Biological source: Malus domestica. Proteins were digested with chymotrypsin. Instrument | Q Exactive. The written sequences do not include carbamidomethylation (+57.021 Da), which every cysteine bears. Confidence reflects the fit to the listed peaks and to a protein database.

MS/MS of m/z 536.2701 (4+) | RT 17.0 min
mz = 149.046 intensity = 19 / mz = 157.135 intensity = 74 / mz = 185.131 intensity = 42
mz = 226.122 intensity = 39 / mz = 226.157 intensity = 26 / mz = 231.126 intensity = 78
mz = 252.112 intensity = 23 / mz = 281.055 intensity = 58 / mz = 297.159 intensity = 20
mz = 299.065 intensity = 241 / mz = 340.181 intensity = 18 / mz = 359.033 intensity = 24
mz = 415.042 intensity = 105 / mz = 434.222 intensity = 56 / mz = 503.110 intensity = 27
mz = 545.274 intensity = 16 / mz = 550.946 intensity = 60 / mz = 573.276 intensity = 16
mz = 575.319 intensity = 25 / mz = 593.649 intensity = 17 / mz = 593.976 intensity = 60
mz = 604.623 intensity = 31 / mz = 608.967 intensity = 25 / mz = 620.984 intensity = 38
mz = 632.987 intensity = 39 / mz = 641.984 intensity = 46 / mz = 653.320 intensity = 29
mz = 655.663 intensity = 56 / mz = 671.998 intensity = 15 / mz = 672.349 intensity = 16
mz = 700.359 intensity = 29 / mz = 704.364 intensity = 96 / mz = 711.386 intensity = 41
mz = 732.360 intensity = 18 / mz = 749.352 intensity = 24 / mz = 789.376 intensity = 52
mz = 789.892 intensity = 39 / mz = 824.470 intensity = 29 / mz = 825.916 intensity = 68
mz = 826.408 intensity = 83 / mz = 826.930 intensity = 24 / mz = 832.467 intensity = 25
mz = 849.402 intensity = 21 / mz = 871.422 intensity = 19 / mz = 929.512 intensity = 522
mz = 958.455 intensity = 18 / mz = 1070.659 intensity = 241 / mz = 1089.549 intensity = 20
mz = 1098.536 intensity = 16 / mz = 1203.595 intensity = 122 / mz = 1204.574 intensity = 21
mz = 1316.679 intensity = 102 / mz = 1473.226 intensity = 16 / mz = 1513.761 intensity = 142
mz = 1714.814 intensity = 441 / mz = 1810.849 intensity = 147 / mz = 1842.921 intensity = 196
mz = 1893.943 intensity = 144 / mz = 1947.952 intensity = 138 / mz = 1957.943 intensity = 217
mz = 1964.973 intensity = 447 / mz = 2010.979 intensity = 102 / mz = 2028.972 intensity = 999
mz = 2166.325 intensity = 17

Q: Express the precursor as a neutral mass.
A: 2141.051 Da, obtained as 4 × (m/z − 1.00728).

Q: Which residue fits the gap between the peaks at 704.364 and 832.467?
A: Spacing 128.103 -> lysine (K), residue mass 128.095.

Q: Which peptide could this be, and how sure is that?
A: IADKHNM[Oxidation]LGGCPKERAEIS, 99%

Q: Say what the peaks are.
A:
2028.972: y18
929.512: y8
1964.973: y18-CH4SO
1714.814: y15
1957.943: y17
1842.921: y16
1893.943: y17-CH4SO
1513.761: y14-CH4SO
1203.595: y11
2010.979: y18-H2O
1316.679: y12
704.364: y6
826.408: b7
157.135: a2
789.376: y14++
641.984: b17+++
185.131: b2
711.386: internal PKERAE
653.320: y17+++
700.359: y13-CH4SO++
226.157: internal PK
832.467: y7
575.319: y5
252.112: internal HN
849.402: y15-NH3++
1089.549: y9
340.181: b6++
732.360: y13++
545.274: y9++

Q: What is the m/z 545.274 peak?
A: The ion y9++ gives the peak at m/z 545.274; it corresponds to the last 9 residues (CPKERAEIS), charge 2+.

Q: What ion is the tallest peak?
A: The m/z 2028.972 peak is y18, meaning the last 18 residues (ADKHNMLGGCPKERAEIS), charge 1+.

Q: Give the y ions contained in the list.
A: y5, y6, y7, y8, y9, y11, y12, y13, y14, y15, y16, y17 and y18.